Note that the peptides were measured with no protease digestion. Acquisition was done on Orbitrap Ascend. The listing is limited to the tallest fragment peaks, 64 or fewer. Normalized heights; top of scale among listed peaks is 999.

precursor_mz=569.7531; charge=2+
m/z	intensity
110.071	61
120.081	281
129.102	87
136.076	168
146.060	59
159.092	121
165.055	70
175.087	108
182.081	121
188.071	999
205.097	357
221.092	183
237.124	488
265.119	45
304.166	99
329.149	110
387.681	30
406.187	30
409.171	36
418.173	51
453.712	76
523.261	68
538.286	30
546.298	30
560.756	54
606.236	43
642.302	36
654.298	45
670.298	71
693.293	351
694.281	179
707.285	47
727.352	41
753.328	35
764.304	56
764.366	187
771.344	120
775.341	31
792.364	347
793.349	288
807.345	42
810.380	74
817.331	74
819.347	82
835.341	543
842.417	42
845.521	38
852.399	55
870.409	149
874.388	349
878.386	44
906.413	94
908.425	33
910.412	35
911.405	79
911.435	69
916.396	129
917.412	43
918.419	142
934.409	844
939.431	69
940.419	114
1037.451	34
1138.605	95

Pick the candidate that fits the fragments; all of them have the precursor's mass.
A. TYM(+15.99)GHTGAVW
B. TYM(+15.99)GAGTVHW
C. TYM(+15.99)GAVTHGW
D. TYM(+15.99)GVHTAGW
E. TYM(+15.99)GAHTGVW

Candidate A.

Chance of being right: 99%
Fragment ions:
imm. H	110.071
imm. Y	136.076
imm. W	159.092
y1	205.097
a2	237.124
b2	265.119
y2	304.166
b8-H2O²⁺	409.171
b8²⁺	418.173
b5	606.236
b6	707.285
y7	727.352
b7	764.304
b8-CH4SO	771.344
a8	807.345
b8-H2O	817.331
b8	835.341
b9-CH4SO	870.409
y8	874.388
a9	906.413
b9-H2O	916.396
b9	934.409
y9	1037.451